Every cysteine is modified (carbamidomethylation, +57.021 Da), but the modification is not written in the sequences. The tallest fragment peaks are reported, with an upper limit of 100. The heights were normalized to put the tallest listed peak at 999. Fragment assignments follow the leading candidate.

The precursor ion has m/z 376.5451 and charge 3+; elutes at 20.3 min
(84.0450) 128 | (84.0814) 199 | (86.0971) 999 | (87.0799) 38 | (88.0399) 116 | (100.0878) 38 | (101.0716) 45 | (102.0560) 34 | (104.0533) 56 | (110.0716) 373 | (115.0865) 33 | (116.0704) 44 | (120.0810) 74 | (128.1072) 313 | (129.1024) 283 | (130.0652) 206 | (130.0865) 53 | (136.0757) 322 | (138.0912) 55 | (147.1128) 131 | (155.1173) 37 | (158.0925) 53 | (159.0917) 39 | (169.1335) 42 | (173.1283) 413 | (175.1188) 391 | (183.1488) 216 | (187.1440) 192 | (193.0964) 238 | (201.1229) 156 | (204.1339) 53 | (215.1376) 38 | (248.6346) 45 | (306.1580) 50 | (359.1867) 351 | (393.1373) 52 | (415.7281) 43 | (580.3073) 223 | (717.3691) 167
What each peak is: 147.1128 is y1 +K; 204.1339 is y2 +G; 580.3073 is y6; 717.3691 is y7 +H; 359.1867 is y7 2+; 415.7281 is y8 2+ +L; 201.1229 is b2 +VT; 129.1024 is y1-H2O; 130.0865 is y1-NH3; 173.1283 is a2; 84.0814 is immonium K-NH3; 86.0971 is immonium L/I; 110.0716 is immonium H; 120.0810 is immonium F
Peptide: VTPLHAGFTGK
Estimated confidence: firm
Also possible: none found
Backbone bonds with an ion: 6 of 10
Protein: Glycosyltransferase family 99 protein WbsX (CCNA_00669, A0A0H3C4C1)
Position in protein: 449-459
Species: Caulobacter vibrioides
Neutral mass: 1126.613 Da

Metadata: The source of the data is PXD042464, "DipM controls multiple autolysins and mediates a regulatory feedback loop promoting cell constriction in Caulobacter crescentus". Taxon: Caulobacter vibrioides. Sample conditions: strain: NA1000 derivative; material: cells; extract: anti-FLAG co-immunoprecipitation after formaldehyde crosslinking. Proteins were proteolysed with trypsin. Spectra were recorded on Q Exactive Plus using HCD fragmentation.